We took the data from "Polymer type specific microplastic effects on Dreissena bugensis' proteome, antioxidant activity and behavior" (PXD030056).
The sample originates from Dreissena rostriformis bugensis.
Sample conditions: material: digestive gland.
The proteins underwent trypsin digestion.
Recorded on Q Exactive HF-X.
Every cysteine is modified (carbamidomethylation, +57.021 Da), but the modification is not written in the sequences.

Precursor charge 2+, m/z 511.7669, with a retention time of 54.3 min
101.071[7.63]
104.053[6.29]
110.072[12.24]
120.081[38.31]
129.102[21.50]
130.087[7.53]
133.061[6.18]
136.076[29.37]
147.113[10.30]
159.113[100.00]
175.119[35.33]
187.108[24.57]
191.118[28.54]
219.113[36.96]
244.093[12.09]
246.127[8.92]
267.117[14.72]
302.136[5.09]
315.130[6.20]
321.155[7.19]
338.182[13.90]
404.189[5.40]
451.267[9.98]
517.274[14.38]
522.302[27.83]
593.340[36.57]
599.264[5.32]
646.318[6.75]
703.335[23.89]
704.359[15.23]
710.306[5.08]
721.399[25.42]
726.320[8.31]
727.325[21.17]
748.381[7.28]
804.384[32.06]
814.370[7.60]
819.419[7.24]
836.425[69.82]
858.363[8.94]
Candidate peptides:
1. SVDQAALYR | secure
Modifications: none
Calculated mass: 1021.5193 Da
Bonds covered: 7 of 8
Residues the ladder does not order: S1-V2
Ion assignments:
101.071[7.63] Q immonium
104.053[6.29] n/a
110.072[12.24] n/a
120.081[38.31] n/a
129.102[21.50] n/a
130.087[7.53] n/a
133.061[6.18] n/a
136.076[29.37] Y immonium
147.113[10.30] n/a
159.113[100.00] a2
175.119[35.33] y1
187.108[24.57] b2
191.118[28.54] n/a
219.113[36.96] n/a
244.093[12.09] internal-DQ
246.127[8.92] n/a
267.117[14.72] n/a
302.136[5.09] b3
315.130[6.20] internal-DQA
321.155[7.19] y2-NH3
338.182[13.90] y2
404.189[5.40] n/a
451.267[9.98] y3
517.274[14.38] n/a
522.302[27.83] y4
593.340[36.57] y5
599.264[5.32] n/a
646.318[6.75] n/a
703.335[23.89] n/a
704.359[15.23] n/a
710.306[5.08] n/a
721.399[25.42] y6
726.320[8.31] n/a
727.325[21.17] n/a
748.381[7.28] n/a
804.384[32.06] n/a
814.370[7.60] n/a
819.419[7.24] n/a
836.425[69.82] y7
858.363[8.94] n/a